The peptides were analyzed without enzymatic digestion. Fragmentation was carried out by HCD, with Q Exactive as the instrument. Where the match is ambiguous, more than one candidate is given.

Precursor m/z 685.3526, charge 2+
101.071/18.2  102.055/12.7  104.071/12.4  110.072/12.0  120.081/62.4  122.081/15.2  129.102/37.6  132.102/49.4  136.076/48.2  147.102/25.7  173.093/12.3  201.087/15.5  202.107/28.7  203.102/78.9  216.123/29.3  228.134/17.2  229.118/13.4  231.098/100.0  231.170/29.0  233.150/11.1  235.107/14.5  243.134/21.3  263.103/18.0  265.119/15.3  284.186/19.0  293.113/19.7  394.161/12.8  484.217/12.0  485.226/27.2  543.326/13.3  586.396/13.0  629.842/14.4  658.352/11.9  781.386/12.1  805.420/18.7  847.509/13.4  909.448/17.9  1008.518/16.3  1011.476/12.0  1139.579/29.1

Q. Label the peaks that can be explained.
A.
| m/z | ion |
|---|---|
| 132.102 | y1 +L |
| 231.170 | y2 +V |
| 586.396 | y5 +KVQ |
| 847.509 | y7 +NF |
| 231.098 | b2 +TE |
| 394.161 | b3 +Y |
| 1011.476 | b8 |
| 203.102 | a2 |
| 228.134 | internal VQ |
| 265.119 | internal EY-CO |
| 293.113 | internal EY |
| 101.071 | imm. Q |
| 102.055 | imm. E |
| 120.081 | imm. F |
| 136.076 | imm. Y |

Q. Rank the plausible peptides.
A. TEYENFKVQVL
Confidence: very strong, 99%

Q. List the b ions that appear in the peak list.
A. b2, b3 and b8.

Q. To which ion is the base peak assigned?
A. m/z 231.098 is assigned as b2, that is, the first 2 residues (TE), charge 1+.

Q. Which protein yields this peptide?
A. Focadhesin (FOCAD, Q5VW36), residues 682 to 692.

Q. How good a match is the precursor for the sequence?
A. The calculated m/z equals 685.3535; accordingly, the error equals -1.4 ppm.